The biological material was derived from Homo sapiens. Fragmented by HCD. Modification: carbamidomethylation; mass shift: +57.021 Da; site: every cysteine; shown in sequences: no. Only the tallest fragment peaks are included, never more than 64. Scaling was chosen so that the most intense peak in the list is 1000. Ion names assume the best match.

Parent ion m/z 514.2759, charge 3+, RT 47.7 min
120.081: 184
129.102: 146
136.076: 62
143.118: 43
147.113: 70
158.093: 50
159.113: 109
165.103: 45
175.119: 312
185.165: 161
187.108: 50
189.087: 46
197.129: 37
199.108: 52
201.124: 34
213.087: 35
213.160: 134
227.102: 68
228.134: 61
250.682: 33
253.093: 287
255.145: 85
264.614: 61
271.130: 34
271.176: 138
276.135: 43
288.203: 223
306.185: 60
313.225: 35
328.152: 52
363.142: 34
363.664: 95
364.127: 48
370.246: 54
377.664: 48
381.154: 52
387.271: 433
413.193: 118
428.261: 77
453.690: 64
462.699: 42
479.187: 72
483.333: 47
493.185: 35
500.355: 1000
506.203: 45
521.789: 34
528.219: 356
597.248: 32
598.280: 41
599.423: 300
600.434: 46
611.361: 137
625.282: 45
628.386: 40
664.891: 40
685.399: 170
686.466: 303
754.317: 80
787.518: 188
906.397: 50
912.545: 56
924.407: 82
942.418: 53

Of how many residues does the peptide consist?
A total of 13 residues.

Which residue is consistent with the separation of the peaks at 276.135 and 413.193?
The difference is 137.058, which corresponds to histidine (H), residue mass 137.059.

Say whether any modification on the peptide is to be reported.
Negative.

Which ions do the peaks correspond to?
175.119 -> y1 | 288.203 -> y2 | 387.271 -> y3 | 500.355 -> y4 | 250.682 -> y4++ | 599.423 -> y5 | 276.135 -> b2 | 413.193 -> b3 | 528.219 -> b4 | 264.614 -> b4++ | 754.317 -> b6 | 377.664 -> b6++ | 158.093 -> y1-NH3 | 271.176 -> y2-NH3 | 370.246 -> y3-NH3 | 483.333 -> y4-NH3 | 462.699 -> b8-H2O++ | 159.113 -> SV-CO internal | 185.165 -> VL-CO internal | 187.108 -> SV internal | 189.087 -> TS internal | 199.108 -> PE-CO internal | 213.087 -> DP internal | 213.160 -> VL internal | 227.102 -> PE internal | 253.093 -> HD internal | 328.152 -> PET internal | 381.154 -> QHD internal | 479.187 -> HDPE internal | 120.081 -> immonium F

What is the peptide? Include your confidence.
FQHDPETSVLVLR (99%)